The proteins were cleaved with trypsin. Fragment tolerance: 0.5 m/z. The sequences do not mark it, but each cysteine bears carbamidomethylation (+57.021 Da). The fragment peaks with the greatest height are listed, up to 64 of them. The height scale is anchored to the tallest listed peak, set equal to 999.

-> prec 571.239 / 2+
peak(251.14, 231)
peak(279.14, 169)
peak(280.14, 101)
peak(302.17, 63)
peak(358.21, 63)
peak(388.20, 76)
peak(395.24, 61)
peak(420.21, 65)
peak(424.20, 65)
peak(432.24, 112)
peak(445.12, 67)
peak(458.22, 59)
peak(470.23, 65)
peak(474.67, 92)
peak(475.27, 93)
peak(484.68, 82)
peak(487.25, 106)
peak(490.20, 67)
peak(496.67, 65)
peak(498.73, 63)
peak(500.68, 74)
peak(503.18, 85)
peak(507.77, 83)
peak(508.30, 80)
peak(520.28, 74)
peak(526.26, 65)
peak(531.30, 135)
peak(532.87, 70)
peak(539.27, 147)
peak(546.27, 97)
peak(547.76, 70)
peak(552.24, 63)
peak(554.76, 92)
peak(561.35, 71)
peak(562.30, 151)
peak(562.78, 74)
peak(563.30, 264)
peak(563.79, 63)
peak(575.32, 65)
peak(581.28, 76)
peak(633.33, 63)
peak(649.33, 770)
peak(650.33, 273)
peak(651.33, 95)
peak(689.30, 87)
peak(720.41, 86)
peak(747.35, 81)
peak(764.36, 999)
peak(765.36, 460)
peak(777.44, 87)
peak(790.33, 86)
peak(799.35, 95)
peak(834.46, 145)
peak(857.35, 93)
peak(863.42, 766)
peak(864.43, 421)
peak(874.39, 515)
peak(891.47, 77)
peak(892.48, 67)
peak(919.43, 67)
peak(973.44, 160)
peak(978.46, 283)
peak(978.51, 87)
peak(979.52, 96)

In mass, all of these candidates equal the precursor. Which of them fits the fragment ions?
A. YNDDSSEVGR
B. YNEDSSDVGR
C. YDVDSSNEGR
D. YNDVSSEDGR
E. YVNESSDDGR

The peptide is YDVDSSNEGR (C).

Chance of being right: 0.99
Annotation:
ion	m/z
y7+	764.36
y6+	649.33
y8+	863.42
y7+ M+1	765.36
y8+ M+1	864.43
y9+	978.46
y6+ M+1	650.33
a2+	251.14
b2+	279.14
y8++	432.24
y4+	475.27
y7-NH3+	747.35
a5+	552.24
y4-NH3+	458.22